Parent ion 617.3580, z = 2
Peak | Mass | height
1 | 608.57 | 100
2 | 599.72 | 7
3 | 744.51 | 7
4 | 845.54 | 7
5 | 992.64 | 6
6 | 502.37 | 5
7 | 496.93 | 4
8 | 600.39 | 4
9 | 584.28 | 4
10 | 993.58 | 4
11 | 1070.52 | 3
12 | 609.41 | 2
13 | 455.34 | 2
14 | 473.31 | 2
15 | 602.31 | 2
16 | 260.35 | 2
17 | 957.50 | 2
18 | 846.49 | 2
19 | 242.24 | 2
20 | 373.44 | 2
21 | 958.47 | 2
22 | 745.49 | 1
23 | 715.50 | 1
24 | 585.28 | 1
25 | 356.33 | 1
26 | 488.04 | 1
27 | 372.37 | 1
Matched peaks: y2+ +IK = 260.35, y3+ +I = 373.44, y4+ +E = 502.37, y6+ +EI = 744.51, y7+ +T = 845.54, y8+ +F = 992.64, y8++ = 496.93, b4-NH3+ = 473.31, b5-NH3+ = 602.31, b9-NH3+ = 1070.52, parent-H2O++ = 608.57, y6+ iso1 = 745.49, y7+ iso1 = 846.49, y8+ iso1 = 993.58
Proposed peptide: QLFTEIEIIK (near certain)
PTMs: none; Molecular formula: C58H96N12O17; Monoisotopic mass: 1232.7016 Da; Precursor mass error: -0.2 ppm; Matched intensity: 83%; Bond coverage: 6 of 9; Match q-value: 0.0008; Precursor neutral mass: 1232.701 Da

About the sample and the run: The study's record names Bathymodiolus thermophilus and Bathymodiolus azoricus. enzyme=trypsin. Expect fragment mass errors of up to 0.5 m/z.